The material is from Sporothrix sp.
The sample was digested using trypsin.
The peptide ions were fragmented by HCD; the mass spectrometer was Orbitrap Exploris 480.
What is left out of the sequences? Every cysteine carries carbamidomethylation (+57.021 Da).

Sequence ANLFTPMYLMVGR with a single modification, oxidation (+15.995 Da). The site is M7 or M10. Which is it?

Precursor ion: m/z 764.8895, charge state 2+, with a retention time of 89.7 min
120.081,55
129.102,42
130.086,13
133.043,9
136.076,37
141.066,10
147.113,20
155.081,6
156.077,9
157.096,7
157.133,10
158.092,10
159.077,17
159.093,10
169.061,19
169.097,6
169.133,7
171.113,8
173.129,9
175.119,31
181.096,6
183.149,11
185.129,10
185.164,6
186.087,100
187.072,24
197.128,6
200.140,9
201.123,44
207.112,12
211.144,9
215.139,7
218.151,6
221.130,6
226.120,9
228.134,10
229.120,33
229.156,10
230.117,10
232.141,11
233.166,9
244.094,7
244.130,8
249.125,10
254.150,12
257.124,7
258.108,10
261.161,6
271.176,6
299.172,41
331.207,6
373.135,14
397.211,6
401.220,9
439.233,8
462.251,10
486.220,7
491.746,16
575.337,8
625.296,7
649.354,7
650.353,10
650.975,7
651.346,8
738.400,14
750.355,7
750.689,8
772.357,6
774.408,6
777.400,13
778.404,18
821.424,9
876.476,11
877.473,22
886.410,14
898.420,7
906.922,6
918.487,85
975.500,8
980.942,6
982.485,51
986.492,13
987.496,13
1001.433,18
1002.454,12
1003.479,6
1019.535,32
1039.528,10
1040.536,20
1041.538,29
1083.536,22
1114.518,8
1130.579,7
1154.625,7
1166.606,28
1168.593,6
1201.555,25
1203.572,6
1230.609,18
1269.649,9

M7 is the site: ANLFTPM[+15.9949]YLMVGR. The modification must be on M7, not on M10, to fit y4 at 462.251, y5 at 575.337 and y6 at 738.400.

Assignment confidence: 99%
Fragment matches: 175.119 (y1); 232.141 (y2); 331.207 (y3); 462.251 (y4); 575.337 (y5); 738.400 (y6); 982.485 (y8); 491.746 (y8(2+)); 1083.536 (y9); 1230.609 (y10); 186.087 (b2); 299.172 (b3); 918.487 (y8-CH4SO); 1019.535 (y9-CH4SO); 1166.606 (y10-CH4SO); 169.061 (b2-NH3); 158.092 (a2); 271.176 (a3); 401.220 (int. LMVG); 120.081 (imm F); 136.076 (imm Y)